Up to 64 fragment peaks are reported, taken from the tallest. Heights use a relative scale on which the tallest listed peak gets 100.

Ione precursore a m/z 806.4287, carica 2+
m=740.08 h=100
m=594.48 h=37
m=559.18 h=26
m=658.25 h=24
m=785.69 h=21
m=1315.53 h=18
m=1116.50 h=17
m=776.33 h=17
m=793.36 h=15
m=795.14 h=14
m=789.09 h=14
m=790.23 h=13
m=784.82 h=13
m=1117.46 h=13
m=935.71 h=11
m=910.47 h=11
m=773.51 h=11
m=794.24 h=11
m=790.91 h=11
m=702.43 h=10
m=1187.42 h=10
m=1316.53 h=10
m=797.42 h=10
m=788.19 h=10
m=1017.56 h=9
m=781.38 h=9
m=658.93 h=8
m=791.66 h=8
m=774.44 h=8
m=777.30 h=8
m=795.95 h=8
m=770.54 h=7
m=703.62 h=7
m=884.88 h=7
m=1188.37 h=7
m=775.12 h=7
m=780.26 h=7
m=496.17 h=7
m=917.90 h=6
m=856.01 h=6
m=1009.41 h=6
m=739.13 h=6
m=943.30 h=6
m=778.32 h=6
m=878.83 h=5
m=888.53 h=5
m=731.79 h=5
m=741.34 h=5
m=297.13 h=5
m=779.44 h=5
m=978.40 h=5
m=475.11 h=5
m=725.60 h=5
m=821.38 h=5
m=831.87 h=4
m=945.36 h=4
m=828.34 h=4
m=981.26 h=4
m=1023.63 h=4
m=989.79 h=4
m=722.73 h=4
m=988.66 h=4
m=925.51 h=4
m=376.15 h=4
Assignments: 297.13 = y2+, 496.17 = y4+, 910.47 = y8+, 702.43 = b4+, 888.53 = b6+, 1017.56 = b7+, 1116.50 = b8+, 1187.42 = b9+, 1315.53 = b10+, 741.34 = b5-H2O+, 797.42 = p-H2O++, 1117.46 = b8+ iso1, 1188.37 = b9+ iso1, 1316.53 = b10+ iso1
Call: [+229.1629]-VFLLGEEVAQYD
Match confidence: 90%
Mass error: +2.1 ppm | Explained intensity: 20% | Backbone bonds with an ion: 6 of 11 | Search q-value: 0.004 | Measured neutral mass: 1610.843 Da | Stretches of unproven order: V1-L4, G5-E6, Y11-D12

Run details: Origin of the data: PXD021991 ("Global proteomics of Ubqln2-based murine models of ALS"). Organisms in this study: Homo sapiens and Mus musculus. Urea lysis, reduction/alkylation, methanol-chloroform precipitation, LysC/trypsin digestion, TMT10-plex labelling, basic-pH reversed-phase fractionation (12 fractions), nanoLC C18 with SPS-MS3 on an Orbitrap Fusion. Sample details: material: hippocampus; tmt channels: Ubqln2 knockout and wild type littermates mixed; method: TMT10-plex SPS-MS3, Orbitrap Fusion; fraction: 1. Proteolysis was carried out with trypsin. Fragmentation was done with CID. The fragment scans are low resolution (about ±0.5 m/z).